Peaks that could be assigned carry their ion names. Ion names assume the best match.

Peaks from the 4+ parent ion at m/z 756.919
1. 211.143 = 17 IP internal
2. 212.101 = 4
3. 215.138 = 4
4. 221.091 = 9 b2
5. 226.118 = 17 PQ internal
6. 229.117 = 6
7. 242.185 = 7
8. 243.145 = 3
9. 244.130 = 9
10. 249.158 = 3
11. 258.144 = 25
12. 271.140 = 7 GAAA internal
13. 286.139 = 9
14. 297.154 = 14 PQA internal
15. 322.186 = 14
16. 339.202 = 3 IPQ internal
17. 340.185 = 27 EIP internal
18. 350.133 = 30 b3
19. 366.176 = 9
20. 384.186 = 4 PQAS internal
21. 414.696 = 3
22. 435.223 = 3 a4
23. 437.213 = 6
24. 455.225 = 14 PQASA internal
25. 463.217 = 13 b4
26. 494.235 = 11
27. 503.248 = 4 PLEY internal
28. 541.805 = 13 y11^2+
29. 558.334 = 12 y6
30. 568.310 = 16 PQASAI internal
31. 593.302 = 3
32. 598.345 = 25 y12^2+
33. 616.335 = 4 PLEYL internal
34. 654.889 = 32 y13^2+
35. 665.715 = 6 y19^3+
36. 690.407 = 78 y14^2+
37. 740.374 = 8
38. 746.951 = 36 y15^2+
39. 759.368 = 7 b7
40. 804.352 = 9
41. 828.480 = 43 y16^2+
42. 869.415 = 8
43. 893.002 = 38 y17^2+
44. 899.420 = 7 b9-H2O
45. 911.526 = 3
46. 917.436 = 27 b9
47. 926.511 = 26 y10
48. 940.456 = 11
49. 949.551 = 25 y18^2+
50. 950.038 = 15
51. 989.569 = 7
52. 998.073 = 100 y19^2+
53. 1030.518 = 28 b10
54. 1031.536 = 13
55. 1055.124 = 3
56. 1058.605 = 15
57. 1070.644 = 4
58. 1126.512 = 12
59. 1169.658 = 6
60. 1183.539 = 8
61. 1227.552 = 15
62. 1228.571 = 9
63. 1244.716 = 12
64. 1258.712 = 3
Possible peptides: {"YGEIPQASAIPLEYLALLRPAAEGAAALR": "high, 99%"}
Modifications: none
Formula: C138H222N36O40
Theoretical neutral mass: 3023.6444 Da
Explained intensity: 71%
Cleavages seen: 16 of 28
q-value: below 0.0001
Protein's organism: Phaeodactylum tricornutum
Precursor neutral mass: 3023.647 Da
Order taken from the database: Y1-G2, P5-A7, S8-A9, P20-E23, G24-R29

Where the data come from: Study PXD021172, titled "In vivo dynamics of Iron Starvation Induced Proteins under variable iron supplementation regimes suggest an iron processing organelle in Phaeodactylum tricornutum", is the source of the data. Species sampled: Phaeodactylum tricornutum. Sample conditions: material: cells. Proteolysis was carried out with trypsin. For these measurements the instrument was Q Exactive Plus.